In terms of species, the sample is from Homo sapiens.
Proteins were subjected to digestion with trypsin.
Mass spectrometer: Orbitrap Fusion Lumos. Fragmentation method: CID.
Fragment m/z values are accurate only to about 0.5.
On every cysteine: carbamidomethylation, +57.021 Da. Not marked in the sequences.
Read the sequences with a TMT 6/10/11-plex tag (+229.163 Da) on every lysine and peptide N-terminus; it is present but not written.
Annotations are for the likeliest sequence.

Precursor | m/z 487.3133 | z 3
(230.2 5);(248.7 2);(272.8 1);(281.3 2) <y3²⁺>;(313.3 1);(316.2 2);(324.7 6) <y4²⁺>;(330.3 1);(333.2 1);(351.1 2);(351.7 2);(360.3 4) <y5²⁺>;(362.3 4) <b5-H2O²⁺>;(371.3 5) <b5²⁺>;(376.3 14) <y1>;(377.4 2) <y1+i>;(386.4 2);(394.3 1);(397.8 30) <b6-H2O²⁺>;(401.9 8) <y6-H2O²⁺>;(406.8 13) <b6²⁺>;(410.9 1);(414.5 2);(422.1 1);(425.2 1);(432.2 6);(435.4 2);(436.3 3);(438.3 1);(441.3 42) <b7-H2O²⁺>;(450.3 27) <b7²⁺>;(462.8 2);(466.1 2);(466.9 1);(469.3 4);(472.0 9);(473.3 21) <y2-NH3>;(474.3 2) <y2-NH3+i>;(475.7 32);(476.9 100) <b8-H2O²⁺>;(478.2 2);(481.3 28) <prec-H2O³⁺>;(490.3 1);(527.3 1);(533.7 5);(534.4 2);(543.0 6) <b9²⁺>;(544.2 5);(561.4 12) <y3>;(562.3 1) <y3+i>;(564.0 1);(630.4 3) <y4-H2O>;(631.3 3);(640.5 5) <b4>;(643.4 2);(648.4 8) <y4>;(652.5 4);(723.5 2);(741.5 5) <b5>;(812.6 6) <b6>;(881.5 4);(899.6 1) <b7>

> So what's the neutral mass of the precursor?
1458.918 Da, where the mass equals 3 times (m/z − 1.00728).

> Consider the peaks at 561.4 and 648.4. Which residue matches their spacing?
The two peaks differ by 87.0; this matches serine (S), residue mass 87.0.

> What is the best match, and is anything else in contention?
LIALTASANK - secure

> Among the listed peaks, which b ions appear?
b4, b5, b6, b7 and b9.